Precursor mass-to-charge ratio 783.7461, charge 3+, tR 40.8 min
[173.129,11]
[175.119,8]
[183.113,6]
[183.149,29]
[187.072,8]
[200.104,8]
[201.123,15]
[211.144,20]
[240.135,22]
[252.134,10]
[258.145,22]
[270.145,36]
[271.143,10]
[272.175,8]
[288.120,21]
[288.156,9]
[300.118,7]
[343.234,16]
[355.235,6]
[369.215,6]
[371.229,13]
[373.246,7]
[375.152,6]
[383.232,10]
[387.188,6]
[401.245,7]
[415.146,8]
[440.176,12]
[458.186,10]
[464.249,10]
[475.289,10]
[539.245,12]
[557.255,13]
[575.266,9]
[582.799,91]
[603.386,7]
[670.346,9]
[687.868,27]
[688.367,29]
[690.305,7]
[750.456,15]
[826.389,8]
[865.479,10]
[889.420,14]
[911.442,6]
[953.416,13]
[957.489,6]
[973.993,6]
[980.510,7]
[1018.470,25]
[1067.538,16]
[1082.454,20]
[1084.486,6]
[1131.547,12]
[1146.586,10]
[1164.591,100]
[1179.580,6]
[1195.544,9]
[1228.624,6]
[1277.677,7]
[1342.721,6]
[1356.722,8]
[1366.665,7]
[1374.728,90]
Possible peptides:
1. TGESTVLSSIPLPSDDFKGTGIK - 99%
Modifications: none
Chemical formula: C103H169N25O37
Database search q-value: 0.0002
Precursor neutral mass: 2348.216 Da
Residues whose order the peaks leave open: T1-E3, T5-V6, L7-I10, G19-K23
Annotated peaks: 183.149 [int IP-CO]; 187.072 [int GE]; 201.123 [y4-NH3^2+]; 211.144 [int IP]; 270.145 [int STV-H2O]; 288.120 [b3]; 288.156 [int STV]; 300.118 [int PSD]; 375.152 [b4]; 401.245 [y4-NH3]; 415.146 [int PSDD]; 458.186 [b5-H2O]; 475.289 [y5]; 557.255 [b6-H2O]; 575.266 [b6]; 582.799 [y11^2+]; 603.386 [y6]; 670.346 [b7-H2O]; 687.868 [y13^2+]; 688.367 [y13^2+ isotope]; 750.456 [y7]; 865.479 [y8]; 957.489 [b10-H2O]; 980.510 [y9]; 1067.538 [y10]; 1146.586 [y11-H2O]; 1164.591 [y11]; 1277.677 [y12]; 1356.722 [y13-H2O]; 1374.728 [y13]
Looks chimeric with: ISGLIEGTM[+15.9949]YYFR, charge 2, m/z 783.39; its peaks: 175.119 [y1]; 258.145 [b3]; 371.229 [b4]; 953.416 [y7]; 1195.544 [y9]

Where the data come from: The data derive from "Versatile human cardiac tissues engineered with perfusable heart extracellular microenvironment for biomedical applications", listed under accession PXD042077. This sample is of Sus scrofa domesticus origin. enzyme=trypsin. Fragmentation: HCD; instrument: Q Exactive HF.